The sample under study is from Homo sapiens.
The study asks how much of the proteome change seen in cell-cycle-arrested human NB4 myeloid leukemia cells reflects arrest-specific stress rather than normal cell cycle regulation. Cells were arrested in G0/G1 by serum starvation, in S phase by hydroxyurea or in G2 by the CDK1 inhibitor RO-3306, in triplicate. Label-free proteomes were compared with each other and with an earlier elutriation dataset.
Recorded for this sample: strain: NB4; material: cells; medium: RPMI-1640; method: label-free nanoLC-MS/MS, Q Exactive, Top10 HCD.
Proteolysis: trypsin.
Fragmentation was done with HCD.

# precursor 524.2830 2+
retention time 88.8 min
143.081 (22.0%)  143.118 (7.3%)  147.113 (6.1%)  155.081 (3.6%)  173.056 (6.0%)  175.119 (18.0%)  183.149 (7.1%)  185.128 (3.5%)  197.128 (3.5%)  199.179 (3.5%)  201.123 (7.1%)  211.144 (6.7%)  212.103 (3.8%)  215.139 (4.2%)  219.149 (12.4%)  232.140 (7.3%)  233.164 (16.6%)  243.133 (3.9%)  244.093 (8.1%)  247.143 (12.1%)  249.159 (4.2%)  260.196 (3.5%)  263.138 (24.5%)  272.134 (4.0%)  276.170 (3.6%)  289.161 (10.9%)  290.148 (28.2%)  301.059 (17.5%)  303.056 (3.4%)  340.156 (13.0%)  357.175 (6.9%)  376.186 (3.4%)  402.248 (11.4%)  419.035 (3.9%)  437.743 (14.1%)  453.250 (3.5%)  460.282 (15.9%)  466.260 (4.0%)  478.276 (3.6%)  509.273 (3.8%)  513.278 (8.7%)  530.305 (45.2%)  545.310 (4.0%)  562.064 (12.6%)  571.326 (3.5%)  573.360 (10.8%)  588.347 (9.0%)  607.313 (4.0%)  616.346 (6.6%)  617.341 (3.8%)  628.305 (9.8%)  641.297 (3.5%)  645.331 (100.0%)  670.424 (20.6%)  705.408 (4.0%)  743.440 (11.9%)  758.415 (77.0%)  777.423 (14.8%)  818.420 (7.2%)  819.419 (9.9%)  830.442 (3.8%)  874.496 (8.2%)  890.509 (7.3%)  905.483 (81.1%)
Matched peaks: {"y1": 175.119, "y2": 289.161, "y3": 402.248, "y4": 530.305, "y5": 645.331, "y6": 758.415, "y7": 905.483, "y7++": 453.250, "b1": 143.081, "b2": 290.148, "y2-NH3": 272.134, "y4-NH3": 513.278, "b5-H2O": 628.305, "int DQ": 244.093, "int IDQ": 357.175, "int FID": 376.186}
Suggested sequence: [+43.0058]-VFIDQINR - confident, 99%
Modified residues: carbamylation on the N-terminus | Formula: C46H74N14O14 | Precursor error: +0.5 ppm | Explained intensity: 54% | Precursor neutral mass: 1046.551 Da